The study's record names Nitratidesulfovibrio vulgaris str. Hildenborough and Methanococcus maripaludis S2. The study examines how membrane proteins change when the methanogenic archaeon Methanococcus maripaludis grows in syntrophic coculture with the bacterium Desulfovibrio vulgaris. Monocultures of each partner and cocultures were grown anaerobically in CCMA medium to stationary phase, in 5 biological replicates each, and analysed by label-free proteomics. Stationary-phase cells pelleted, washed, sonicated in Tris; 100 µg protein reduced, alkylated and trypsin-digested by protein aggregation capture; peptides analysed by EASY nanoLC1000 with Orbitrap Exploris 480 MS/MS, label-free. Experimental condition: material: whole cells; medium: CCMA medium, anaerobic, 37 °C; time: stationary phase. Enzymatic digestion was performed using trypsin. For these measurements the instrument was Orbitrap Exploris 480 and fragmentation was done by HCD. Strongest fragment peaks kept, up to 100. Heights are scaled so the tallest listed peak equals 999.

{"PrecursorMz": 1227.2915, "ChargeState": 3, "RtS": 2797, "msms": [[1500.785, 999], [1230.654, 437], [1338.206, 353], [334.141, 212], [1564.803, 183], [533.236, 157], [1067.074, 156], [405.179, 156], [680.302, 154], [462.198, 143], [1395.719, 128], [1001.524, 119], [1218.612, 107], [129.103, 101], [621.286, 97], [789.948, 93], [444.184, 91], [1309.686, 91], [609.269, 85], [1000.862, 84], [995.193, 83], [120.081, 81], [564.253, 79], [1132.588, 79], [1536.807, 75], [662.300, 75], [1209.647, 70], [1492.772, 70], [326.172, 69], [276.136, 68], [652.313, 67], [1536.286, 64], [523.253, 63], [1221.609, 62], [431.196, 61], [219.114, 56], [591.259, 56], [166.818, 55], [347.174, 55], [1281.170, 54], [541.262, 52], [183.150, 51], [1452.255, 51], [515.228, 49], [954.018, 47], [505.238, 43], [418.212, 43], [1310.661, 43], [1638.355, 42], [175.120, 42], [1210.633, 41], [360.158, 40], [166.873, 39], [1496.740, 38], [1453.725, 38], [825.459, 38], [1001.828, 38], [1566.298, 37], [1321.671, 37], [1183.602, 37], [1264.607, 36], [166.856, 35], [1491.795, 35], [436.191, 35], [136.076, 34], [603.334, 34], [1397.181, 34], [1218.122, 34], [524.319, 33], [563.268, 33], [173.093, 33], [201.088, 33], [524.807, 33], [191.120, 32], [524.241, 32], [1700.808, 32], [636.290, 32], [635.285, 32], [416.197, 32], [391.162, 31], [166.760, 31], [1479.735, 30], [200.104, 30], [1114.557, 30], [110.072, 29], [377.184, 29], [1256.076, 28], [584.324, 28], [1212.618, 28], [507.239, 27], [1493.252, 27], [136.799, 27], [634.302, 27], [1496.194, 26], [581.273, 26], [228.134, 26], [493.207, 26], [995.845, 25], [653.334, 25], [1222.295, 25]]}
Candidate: AFDAFGAPLDGGTPVMPEAWAPLYASPPNPLTRPR
Estimated confidence: 99%
PTMs: none | Molecular formula: C170H251N43O47S | Calculated monoisotopic mass: 3678.8293 Da | Share of listed intensity explained: 60% | Cleavages seen: 20 of 34 | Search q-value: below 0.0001
Matched peaks: {"y1": 175.120, "y9^2": 524.319, "y11^2": 603.334, "y14^2": 789.948, "y15^2": 825.459, "y17^2": 954.018, "y19^2": 1067.074, "y20^2": 1132.588, "y22^2": 1230.654, "y23^2": 1281.170, "y24^2": 1309.686, "y25^2": 1338.206, "y26^2": 1395.719, "y27^2": 1452.255, "y28^2": 1500.785, "y29^2": 1536.286, "y30^2": 1564.803, "y31^2": 1638.355, "b2": 219.114, "b3": 334.141, "b4": 405.179, "b6": 609.269, "b7": 680.302, "y28-H2O^2": 1491.795, "b6-H2O": 591.259, "b7-H2O": 662.300, "a2": 191.120, "a4": 377.184, "a6": 581.273, "a7": 652.313, "precursor-NH3^3": 1221.609, "EA-CO internal": 173.093, "EA internal": 201.088, "AFG internal": 276.136, "PLD internal": 326.172, "AFGA internal": 347.174, "DAFG internal": 391.162, "PLDGGT internal": 541.262, "imm(F)": 120.081, "imm(Y)": 136.076}